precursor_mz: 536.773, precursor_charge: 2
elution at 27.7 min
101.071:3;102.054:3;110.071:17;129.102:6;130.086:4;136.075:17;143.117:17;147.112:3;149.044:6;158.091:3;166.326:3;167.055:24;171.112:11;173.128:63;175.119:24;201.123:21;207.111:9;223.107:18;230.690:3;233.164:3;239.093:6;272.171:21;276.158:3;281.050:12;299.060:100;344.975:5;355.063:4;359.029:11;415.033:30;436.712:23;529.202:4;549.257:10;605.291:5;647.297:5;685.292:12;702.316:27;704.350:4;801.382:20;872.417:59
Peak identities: y1 = 175.119, y5 = 549.257, y6 = 702.316, y7 = 801.382, y8 = 872.417, y8^2+ = 436.712, b2 = 201.123, y1-NH3 = 158.091, y6-NH3 = 685.292, a2 = 173.128, internal-VA-CO = 143.117, internal-VA = 171.112, imm H = 110.071
Peptide: TVAVH(ox)STADR, 0.90
Chemical formula: C43H73N15O17
Monoisotopic mass: 1071.5309 Da
Bond coverage: 5 of 9
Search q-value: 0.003
Taxon: Vibrio cholerae
Stretches of unproven order: T1-V2, S6-D9

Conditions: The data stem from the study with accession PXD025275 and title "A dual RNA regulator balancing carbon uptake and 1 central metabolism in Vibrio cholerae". Organism: Vibrio cholerae O1 biovar El Tor str. N16961. Sample conditions: material: cell lysate immunoprecipitate; genotype: wild type with empty vector control; treatment: anti-FLAG pull-down; medium: LB; time: mid-log phase. The proteins had been digested by trypsin. Which instrument and fragmentation? Q Exactive Plus and HCD.